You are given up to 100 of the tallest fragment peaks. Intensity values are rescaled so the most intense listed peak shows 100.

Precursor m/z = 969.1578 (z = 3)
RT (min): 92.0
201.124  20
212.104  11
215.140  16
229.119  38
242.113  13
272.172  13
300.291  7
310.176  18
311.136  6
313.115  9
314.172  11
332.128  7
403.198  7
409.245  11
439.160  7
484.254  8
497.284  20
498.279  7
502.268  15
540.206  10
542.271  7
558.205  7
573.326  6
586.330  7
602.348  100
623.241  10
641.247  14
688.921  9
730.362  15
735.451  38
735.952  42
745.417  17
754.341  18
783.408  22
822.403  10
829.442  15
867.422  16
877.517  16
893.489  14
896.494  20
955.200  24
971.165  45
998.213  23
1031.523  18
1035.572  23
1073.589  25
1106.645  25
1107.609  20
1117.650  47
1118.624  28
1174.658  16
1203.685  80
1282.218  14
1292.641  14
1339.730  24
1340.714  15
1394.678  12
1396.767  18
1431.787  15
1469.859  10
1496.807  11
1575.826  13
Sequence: VEVPGTFVGPPSM[+15.9949]PSGM[+15.9949]PPLLASQPQPR
Match confidence: 0.90
Modified residues: oxidation on M13 and oxidation on M17
Molecular formula: C129H205N33O39S2
Calculated mass: 2904.4514 Da
Precursor error: +0.1 ppm
Cleavages seen: 8 of 27
Taxon: Mus musculus
Observed mass: 2904.452 Da
Order taken from the database: V1-E2, V3-V8, G9-M17, P19-L20, A22-Q24, P25-Q26, P27-R28
Annotation: 201.124 is a2; 229.119 is b2; 242.113 is internal-PSG; 272.172 is y2; 310.176 is b3-H2O; 332.128 is internal-PSM[+15.9949]; 403.198 is internal-PGTF; 497.284 is y4; 502.268 is internal-PGTFV; 602.348 is y11²⁺; 783.408 is y7; 829.442 is b8; 896.494 is y8; 1106.645 is y10; 1203.685 is y11; 1394.678 is y27-H2O²⁺

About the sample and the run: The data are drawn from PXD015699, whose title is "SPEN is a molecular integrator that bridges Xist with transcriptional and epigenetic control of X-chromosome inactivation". Source species: Mus musculus. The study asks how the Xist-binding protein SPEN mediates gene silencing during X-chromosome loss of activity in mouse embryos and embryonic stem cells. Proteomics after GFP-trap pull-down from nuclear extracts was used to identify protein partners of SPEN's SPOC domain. Experimental condition: material: nuclear extract; extract: GFP-trap immunoprecipitate. Digestion protease: trypsin. Instrument: Q Exactive HF-X; fragmentation: HCD.